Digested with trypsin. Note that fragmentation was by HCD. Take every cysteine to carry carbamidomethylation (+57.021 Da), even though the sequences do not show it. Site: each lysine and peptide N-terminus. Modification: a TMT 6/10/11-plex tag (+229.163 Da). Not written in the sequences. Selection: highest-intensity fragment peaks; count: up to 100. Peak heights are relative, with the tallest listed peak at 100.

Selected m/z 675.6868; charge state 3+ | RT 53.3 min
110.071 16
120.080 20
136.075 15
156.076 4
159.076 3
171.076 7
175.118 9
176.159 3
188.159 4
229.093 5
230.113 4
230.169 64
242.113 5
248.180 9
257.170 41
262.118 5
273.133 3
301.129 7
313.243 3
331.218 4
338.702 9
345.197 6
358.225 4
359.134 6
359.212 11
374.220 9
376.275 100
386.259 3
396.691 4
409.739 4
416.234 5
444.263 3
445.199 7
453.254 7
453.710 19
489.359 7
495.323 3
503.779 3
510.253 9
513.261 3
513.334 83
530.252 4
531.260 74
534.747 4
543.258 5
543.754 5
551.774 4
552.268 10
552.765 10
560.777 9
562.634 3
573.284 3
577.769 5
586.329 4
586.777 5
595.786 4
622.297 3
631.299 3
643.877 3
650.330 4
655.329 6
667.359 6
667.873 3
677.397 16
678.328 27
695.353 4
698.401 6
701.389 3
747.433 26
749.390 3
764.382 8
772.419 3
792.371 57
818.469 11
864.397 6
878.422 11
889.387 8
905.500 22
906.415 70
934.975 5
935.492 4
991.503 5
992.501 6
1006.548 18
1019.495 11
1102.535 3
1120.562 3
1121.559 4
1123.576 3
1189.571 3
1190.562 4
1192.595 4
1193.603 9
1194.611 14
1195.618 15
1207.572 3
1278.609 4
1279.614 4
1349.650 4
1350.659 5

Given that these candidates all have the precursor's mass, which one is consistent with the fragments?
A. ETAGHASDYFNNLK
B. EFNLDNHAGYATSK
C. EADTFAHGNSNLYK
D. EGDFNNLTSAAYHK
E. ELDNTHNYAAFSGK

Answer D: EGDFNNLTSAAYHK. b and y ions matched in the spectrum: 3 for A, 2 for B, 3 for C, 22 for D and 2 for E.

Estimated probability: 99%
Fragment matches: immonium H 110.071, immonium F 120.080, immonium Y 136.075, internal SA 159.076, internal NN 229.093, internal SAA 230.113, tag ion 230.169, y2(2+) 257.170, internal FN 262.118, internal YH-CO 273.133, internal YH 301.129, a1 331.218, y3(2+) 338.702, b1 359.212, y4(2+) 374.220, y1 376.275, y5(2+) 409.739, b2 416.234, y6(2+) 453.254, y2-H2O 495.323, y7(2+) 503.779, y2 513.334, b3 531.260, a4 650.330, b4 678.328, y4 747.433, b5 792.371, y5 818.469, a6 878.422, b6-NH3 889.387, y6 905.500, b6 906.415, a7 991.503, y7 1006.548, b7 1019.495, b8-H2O 1102.535, b9-H2O 1189.571, b9 1207.572, b10 1278.609, b10 isotope 1279.614, b11 1349.650, b11 isotope 1350.659